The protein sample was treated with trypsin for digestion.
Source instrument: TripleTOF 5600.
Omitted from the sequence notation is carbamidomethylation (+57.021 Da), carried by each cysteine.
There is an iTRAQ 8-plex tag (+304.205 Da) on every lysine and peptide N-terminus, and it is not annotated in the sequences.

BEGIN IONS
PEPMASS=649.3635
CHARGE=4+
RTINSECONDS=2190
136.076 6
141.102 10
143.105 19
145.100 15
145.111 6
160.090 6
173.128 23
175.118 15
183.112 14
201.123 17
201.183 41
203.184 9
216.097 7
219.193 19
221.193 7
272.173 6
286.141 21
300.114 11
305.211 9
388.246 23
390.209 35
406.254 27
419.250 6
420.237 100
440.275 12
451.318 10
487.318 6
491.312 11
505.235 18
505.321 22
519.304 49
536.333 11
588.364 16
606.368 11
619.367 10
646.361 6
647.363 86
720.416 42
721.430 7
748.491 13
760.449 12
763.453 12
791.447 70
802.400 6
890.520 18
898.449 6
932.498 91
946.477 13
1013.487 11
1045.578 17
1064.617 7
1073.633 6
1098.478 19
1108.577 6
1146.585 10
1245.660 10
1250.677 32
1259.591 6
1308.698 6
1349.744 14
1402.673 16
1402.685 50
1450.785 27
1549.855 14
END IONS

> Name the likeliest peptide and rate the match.
DVQIGDIVTVGECRPLSK (confidence 0.99)

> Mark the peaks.
ion	m/z
int. IGD	286.14
tag ion	305.21
b1	420.24
y1	451.32
a2	491.31
b2	519.30
a3	619.37
b3	647.36
y4	748.49
b4	760.45
b6	932.50
b7	1045.58
y6	1064.62
y8	1250.68
y9	1349.74
y10	1450.79
y11	1549.86

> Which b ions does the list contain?
b1, b2, b3, b4, b6 and b7.

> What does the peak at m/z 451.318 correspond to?
The signal at m/z 451.318 is annotated y1: the last residue (K), charge 1+.